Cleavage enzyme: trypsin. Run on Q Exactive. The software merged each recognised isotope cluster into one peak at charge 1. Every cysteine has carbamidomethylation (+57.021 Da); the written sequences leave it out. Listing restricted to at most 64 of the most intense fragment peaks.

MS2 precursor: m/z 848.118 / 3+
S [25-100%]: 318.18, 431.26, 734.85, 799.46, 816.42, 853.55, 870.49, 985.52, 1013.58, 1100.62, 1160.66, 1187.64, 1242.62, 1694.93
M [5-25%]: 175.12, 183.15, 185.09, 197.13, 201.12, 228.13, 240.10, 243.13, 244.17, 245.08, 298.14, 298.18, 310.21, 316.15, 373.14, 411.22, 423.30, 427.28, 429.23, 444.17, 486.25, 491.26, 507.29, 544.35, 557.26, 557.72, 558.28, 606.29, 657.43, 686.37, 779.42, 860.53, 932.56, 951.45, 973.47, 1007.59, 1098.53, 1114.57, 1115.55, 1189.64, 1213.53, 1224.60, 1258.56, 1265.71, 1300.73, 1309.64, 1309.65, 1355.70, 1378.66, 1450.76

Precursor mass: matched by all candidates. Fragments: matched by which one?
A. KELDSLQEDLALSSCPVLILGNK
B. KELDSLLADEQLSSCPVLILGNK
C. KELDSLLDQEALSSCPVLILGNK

B
Matched b and y ions: 16 for A, 20 for B and 17 for C.

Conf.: 99%
Explained peaks:
y3+: 318.18
y4+: 431.26
y5+: 544.35
y6+: 657.43
y8+: 853.55
y8++: 427.28
y9+: 1013.58
y9++: 507.29
y10+: 1100.62
y11+: 1187.64
y12+: 1300.73
y14++: 779.42
b4+: 486.25
b6+: 686.37
b7+: 799.46
b8+: 870.49
b9+: 985.52
b10+: 1114.57
b11+: 1242.62
b12+: 1355.70
b11-H2O+: 1224.60
internal-PV: 197.13
internal-SL: 201.12
internal-EL: 243.13
internal-DE: 245.08
internal-LDS-H2O: 298.14
internal-PVL: 310.21
internal-LDS: 316.15
internal-DEQ: 373.14
internal-PVLI: 423.30
internal-LDSL: 429.23
internal-ADEQ: 444.17